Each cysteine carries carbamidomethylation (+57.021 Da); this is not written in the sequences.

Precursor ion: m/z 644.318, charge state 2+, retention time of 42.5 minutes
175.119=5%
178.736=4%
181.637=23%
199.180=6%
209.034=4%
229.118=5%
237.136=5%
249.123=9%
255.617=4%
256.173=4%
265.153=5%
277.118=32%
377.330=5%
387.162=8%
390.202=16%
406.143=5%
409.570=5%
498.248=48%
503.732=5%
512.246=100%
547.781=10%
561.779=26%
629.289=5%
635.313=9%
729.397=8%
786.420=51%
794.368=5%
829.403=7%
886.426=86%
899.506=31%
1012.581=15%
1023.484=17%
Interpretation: RDDLESLGHVF 99%
Mods: none
Explained intensity: 49%
From protein: Casein kinase I homolog 3 (YCK3, P39962)
Protein positions: 233-243
Species: Saccharomyces cerevisiae
Neutral mass: 1286.621 Da
Specificity: one end was not made by the enzyme
Residues the ladder does not order: R1-D3, L4-E5, S6-L7
Annotated peaks: 512.246: b(9) 2+ | 886.426: b(8) | 561.779: b(10) 2+ | 1023.484: b(9) | 635.313: precursor-H2O 2+ | 387.162: b(3) | 829.403: b(7) | 265.153: y(2) | 229.118: internal DL | 503.732: b(9)-NH3 2+ | 629.289: b(5) | 237.136: internal HV

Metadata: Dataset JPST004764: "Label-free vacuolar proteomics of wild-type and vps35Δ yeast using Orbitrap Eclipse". Sample organism: Saccharomyces cerevisiae. Recorded for this sample: strain: BY4741; material: isolated vacuoles; genotype: wild type; time: stationary phase. The digestion used trypsin. Measured on Orbitrap Eclipse (HCD).